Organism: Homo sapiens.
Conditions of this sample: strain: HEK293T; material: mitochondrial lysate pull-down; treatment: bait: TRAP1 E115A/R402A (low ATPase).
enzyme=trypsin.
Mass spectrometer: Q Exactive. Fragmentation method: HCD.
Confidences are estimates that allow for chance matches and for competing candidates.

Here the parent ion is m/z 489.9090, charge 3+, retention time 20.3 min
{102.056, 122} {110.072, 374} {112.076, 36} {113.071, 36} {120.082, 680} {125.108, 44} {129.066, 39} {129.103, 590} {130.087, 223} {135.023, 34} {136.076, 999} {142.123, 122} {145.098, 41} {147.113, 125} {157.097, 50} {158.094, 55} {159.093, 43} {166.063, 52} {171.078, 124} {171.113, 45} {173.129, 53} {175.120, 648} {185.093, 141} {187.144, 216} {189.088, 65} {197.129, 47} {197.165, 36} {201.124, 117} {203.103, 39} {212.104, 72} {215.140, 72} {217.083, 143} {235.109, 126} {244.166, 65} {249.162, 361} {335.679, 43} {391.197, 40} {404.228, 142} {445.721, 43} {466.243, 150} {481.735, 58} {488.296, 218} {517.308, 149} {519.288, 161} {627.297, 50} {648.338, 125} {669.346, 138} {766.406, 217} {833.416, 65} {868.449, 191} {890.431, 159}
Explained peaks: y1 = 175.120, y3 = 391.197, y4 = 519.288, y5 = 648.338, y7 = 833.416, y8 = 890.431, y8^2 = 445.721, y11^2 = 627.297, b2 = 215.140, y1-17 = 158.094, b2-18 = 197.129, a2 = 187.144, imm(E) = 102.056, imm(F) = 120.082
Assignment: LTTDFGNAEKTDR 99%
PTMs: none
Chemical formula: C61H98N18O24
Precursor error: +3.4 ppm
Matched intensity: 31%
From protein: Transferrin receptor protein 1 (TFRC, P02786)
Position in protein: 656-668
Protein's organism: Homo sapiens
Observed mass: 1466.705 Da